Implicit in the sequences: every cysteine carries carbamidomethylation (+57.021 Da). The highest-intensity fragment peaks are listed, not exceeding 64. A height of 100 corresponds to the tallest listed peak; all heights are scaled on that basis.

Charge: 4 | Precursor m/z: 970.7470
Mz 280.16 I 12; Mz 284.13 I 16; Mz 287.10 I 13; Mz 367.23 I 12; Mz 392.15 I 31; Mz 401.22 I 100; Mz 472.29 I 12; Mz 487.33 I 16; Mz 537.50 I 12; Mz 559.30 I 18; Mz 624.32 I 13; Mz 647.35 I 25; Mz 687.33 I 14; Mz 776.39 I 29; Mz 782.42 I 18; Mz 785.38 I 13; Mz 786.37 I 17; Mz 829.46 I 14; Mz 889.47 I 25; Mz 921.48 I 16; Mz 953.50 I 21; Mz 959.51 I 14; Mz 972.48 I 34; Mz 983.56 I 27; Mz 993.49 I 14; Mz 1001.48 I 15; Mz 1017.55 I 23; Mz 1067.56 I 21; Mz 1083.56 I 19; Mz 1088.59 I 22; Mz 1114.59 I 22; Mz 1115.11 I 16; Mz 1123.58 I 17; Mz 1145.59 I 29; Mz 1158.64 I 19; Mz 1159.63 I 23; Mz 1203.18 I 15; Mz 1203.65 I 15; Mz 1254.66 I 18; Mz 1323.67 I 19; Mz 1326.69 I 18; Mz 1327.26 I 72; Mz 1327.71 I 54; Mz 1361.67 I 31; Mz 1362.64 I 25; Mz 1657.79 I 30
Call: SIGLTPEQILAHFFVFDNFTLQSEGAQLEFVPER (prob. 60%)
Annotation: 401.22 (y3 +PER), 647.35 (y5 +FV), 776.39 (y6 +E), 889.47 (y7 +L), 1017.55 (y8 +Q), 1088.59 (y9 +A), 1145.59 (y10 +G), 1361.67 (y12 +SE)

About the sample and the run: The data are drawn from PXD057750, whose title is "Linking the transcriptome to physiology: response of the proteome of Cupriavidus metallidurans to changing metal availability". Source organism: Cupriavidus metallidurans CH34. Conditions of this sample: medium: Tris-buffered mineral salt medium with sodium gluconate. enzyme=trypsin. Precursors were fragmented using HCD; instrument: Orbitrap Exploris 480.